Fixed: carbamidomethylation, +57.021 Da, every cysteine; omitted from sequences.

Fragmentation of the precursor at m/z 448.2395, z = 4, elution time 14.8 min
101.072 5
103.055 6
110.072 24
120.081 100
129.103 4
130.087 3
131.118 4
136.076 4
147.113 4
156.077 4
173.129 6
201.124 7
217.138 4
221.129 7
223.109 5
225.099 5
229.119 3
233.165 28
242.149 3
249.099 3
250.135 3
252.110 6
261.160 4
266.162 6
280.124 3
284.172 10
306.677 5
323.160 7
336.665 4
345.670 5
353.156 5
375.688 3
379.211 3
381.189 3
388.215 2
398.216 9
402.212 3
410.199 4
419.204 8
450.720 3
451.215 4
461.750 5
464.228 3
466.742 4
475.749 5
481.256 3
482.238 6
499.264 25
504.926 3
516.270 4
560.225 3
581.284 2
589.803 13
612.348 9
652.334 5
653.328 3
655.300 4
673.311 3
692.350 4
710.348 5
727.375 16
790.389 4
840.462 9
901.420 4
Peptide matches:
1. FLQHSHSLLDITNHK, probability 99%
PTMs: none
Formula: C80H124N24O23
Calculated monoisotopic mass: 1788.9271 Da
Precursor mass error: +1.0 ppm
Matched intensity: 76%
Stretches of unproven order: F1-L2, Q3-H6
Labelled peaks:
immonium Q	101.072
immonium H	110.072
immonium F	120.081
y1-H2O	129.103
y1-NH3	130.087
y1	147.113
int SL-CO	173.129
int SL	201.124
int HS	225.099
int LD	229.119
a2	233.165
int LQ	242.149
y4++	250.135
int NH	252.110
b2	261.160
y2-H2O	266.162
y2	284.172
y5++	306.677
int QHS	353.156
b6++	375.688
int LQH	379.211
y3-NH3	381.189
y3	398.216
b7-H2O++	410.199
b7++	419.204
b8-H2O++	466.742
b8++	475.749
y4-H2O	481.256
y4-NH3	482.238
y4	499.264
b10-NH3++	581.284
b10++	589.803
y5	612.348
y6-NH3	710.348
y6	727.375
y7	840.462

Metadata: Organism of origin: Plasmodium falciparum 3D7. Recorded for this sample: strain: 3D7; material: gametocytes; extract: acid-extracted histones, in-gel digest. Digestion was done with trypsin. The instrument was Q Exactive Plus.